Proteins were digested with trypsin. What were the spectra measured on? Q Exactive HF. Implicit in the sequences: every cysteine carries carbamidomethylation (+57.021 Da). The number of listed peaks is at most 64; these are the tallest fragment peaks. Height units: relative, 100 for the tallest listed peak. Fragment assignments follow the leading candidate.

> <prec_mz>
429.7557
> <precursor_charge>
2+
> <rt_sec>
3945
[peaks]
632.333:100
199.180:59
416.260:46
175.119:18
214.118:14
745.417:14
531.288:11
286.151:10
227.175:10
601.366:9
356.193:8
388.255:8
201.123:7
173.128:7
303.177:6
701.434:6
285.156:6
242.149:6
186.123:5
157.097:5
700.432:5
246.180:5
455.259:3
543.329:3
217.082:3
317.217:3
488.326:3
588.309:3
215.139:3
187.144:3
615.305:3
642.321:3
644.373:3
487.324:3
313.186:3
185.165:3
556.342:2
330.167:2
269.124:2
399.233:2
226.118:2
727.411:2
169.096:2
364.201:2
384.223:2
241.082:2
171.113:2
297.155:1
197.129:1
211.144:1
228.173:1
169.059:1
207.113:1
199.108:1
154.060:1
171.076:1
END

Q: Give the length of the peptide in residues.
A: The peptide is 7 residues long.

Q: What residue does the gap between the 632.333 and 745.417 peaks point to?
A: Gap 113.084: leucine or isoleucine (L/I), residue mass 113.084.

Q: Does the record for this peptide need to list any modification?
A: Modifications to report: none.

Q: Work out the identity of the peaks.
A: y1+ = 175.12, int IT-CO = 187.14, int IT-H2O = 197.13, a2+ = 199.18, int IT = 215.14, int TD = 217.08, b2+ = 227.18, int IQ = 242.15, y2-NH3+ = 286.15, y2+ = 303.18, int ITD = 330.17, y3-NH3+ = 399.23, y3+ = 416.26, y4+ = 531.29, y5-NH3+ = 615.31, y5+ = 632.33, y6-H2O+ = 727.41, y6+ = 745.42

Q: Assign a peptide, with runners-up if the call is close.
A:
  LITDIQR: 98%